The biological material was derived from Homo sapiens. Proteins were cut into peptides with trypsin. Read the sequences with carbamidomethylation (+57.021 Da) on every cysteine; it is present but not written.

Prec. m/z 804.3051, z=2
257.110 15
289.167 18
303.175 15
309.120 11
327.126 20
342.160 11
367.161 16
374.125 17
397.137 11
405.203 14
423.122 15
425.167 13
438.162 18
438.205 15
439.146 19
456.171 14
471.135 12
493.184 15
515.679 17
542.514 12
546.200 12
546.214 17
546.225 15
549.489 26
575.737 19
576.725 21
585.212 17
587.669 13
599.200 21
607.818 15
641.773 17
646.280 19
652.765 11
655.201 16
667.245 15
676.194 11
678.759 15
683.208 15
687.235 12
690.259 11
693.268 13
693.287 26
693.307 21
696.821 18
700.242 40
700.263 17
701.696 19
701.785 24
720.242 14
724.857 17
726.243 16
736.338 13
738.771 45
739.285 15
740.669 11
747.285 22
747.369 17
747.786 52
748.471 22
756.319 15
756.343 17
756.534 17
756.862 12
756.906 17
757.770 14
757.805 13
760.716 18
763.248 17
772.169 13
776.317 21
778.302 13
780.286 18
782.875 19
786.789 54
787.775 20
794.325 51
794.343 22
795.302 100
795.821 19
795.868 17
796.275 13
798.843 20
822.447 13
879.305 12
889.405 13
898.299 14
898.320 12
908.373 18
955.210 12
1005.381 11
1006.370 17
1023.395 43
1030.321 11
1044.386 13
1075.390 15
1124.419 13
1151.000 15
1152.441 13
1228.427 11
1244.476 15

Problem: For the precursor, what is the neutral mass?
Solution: 1606.596 Da = 2 × (m/z − 1.00728).

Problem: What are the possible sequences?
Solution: NPDEEDNTFY(+79.97)QR
Confidence: 0.99
Could also be: none in contention

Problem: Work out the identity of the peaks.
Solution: 303.175 = y2 | 309.120 = b3-H2O | 327.126 = b3 | 438.162 = b4-H2O | 439.146 = b4-NH3 | 456.171 = b4 | 546.214 = y3 | 576.725 = y8++ | 585.212 = b5 | 683.208 = b6-NH3 | 693.268 = y4 | 700.242 = b6 | 738.771 = y11-NH3++ | 747.285 = y11++ | 776.317 = y5-H2O | 794.325 = y5 | 795.302 = parent-H2O++ | 796.275 = b7-H2O | 898.299 = b8-NH3 | 908.373 = y6 | 1005.381 = y7-H2O | 1006.370 = y7-NH3 | 1023.395 = y7 | 1044.386 = b9-H2O | 1152.441 = y8